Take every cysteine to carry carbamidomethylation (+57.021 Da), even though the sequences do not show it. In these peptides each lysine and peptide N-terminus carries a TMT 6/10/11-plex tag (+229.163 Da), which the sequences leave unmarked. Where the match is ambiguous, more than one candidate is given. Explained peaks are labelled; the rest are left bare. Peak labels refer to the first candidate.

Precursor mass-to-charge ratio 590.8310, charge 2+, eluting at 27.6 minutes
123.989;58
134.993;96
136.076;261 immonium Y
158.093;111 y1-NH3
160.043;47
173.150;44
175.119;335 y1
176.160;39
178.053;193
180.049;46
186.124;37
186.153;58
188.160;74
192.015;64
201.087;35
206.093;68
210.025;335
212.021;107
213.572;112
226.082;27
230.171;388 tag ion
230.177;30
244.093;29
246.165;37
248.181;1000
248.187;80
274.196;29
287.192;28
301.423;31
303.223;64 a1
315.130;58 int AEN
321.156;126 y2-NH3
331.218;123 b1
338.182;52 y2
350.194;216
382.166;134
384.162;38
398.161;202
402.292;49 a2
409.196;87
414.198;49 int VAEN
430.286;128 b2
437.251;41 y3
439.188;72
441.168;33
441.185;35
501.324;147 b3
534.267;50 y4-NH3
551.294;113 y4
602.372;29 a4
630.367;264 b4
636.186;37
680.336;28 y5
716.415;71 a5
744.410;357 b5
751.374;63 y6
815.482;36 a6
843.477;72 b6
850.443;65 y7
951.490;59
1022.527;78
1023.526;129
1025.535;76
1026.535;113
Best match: TVAENVYR [high, 99%]
Modifications: only the fixed ones | Formula: C49[13C]4H86N13[15N]O16 | Calculated monoisotopic mass: 1179.6451 Da | Matched intensity: 43% | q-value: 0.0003

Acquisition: Species: Mus musculus. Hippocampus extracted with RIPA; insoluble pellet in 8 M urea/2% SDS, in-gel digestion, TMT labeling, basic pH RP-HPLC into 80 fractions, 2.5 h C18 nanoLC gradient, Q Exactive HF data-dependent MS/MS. Sample conditions: run type: fraction series; material: hippocampus; time: 12 months of age; extract: RIPA-insoluble fraction (8 M urea, 2% SDS); tmt mix: wild type and N40K transgenic; fraction: 34. Protease used: trypsin. Acquisition: HCD on Q Exactive HF.